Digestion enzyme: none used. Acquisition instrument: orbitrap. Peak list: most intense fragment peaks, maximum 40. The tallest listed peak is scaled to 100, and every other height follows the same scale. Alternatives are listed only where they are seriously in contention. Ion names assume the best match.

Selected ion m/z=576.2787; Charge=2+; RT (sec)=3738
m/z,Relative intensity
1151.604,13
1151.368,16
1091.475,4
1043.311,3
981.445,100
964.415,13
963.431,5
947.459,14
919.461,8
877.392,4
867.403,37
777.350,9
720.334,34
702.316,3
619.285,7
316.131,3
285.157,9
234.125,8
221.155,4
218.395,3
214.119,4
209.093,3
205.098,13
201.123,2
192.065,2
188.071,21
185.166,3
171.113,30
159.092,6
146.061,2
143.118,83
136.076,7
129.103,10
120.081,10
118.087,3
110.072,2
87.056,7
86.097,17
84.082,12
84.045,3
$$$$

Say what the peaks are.
205.10  y1
619.29  y4
720.33  y5
867.40  y6
981.45  y7
171.11  b2
285.16  b3
947.46  b8
316.13  y2-H2O
702.32  y5-H2O
963.43  y7-H2O
964.42  y7-NH3
143.12  a2
919.46  a8
214.12  internal VN
84.05  imm. E-H2O
87.06  imm. N
120.08  imm. F
159.09  imm. W

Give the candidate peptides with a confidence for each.
AVNFTREEW
Probability correct: 99%

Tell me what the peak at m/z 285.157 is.
For m/z 285.157, the assignment is b3: the first 3 residues (AVN), charge 1+.